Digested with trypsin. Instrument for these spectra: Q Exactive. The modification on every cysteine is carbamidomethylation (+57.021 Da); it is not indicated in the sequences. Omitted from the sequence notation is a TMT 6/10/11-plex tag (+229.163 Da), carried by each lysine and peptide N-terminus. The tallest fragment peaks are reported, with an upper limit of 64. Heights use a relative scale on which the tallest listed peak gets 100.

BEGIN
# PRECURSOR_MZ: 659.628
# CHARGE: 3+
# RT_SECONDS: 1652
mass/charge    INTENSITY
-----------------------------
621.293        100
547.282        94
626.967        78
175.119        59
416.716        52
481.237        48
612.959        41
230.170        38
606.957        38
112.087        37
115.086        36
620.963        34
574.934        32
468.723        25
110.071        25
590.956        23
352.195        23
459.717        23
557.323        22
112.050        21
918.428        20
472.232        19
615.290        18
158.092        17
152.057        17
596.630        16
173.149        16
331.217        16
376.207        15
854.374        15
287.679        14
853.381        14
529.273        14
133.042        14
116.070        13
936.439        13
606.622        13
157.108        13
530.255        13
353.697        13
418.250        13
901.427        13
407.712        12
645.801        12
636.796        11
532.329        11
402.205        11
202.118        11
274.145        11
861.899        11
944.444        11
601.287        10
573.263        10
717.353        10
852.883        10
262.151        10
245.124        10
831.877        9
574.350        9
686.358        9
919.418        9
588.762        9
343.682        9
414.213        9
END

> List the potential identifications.
TSRCS[Phospho]DEERPSTSR, confident, 99%

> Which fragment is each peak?
547.282 = y5; 626.967 = parent-H3PO4^3; 175.119 = y1; 416.716 = y7^2; 481.237 = y8^2; 230.170 = whole tag; 112.087 = R-NH3 immonium; 352.195 = y6^2; 459.717 = b6-H3PO4^2; 557.323 = b3-NH3; 918.428 = b6-H3PO4; 472.232 = y8-H2O^2; 158.092 = y1-NH3; 331.217 = b1; 287.679 = b3^2; 529.273 = y5-H2O; 133.042 = C(cam) immonium; 157.108 = y1-H2O; 530.255 = y5-NH3; 418.250 = b2; 407.712 = y7-H2O^2; 402.205 = b5-H3PO4^2; 274.145 = y5^2; 944.444 = y8-NH3; 573.263 = y10-H3PO4^2; 717.353 = b4-NH3; 262.151 = y2; 245.124 = y2-NH3; 574.350 = b3; 686.358 = y6-NH3; 588.762 = b8-H3PO4^2; 343.682 = y6-NH3^2

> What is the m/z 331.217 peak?
At m/z 331.217 the ion is b1, which denotes the first residue (T), charge 1+.

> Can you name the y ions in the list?
y1, y2, y5, y6, y7 and y8.